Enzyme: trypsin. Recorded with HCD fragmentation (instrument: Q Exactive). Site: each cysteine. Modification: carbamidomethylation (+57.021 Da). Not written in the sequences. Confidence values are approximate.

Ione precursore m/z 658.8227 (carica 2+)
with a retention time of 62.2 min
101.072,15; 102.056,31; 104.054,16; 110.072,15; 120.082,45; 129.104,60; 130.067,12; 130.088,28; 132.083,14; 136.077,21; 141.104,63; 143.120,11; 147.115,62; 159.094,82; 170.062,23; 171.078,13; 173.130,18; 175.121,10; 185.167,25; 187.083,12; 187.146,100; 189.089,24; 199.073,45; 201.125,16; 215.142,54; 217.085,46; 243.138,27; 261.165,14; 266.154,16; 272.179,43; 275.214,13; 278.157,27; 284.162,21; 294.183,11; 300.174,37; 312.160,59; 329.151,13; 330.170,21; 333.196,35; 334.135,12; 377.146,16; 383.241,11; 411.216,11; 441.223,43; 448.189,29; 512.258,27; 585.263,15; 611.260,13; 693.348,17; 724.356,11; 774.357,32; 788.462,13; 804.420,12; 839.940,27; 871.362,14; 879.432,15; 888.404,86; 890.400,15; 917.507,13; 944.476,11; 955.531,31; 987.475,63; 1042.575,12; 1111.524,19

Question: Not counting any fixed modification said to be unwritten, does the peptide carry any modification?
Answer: Modifications to report: none.

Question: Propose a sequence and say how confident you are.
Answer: ESIVNDFAYMK (confidence 0.99)

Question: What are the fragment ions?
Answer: 888.404 = y7+ | 987.475 = y8+ | 147.115 = y1+ | 129.104 = y1-H2O+ | 312.160 = b3-H2O+ | 217.085 = b2+ | 199.073 = b2-H2O+ | 120.082 = imm F | 441.223 = y3+ | 774.357 = y6+ | 102.056 = a1+ | 448.189 = int(NDFA) | 130.088 = y1-NH3+ | 278.157 = y2+ | 512.258 = y4+ | 189.089 = a2+ | 330.170 = b3+ | 136.077 = imm Y | 104.054 = imm M | 329.151 = int(VND)

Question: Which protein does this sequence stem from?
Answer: Transmembrane emp24 domain-containing protein 10 (TMED10, P49755), residues 159 to 169.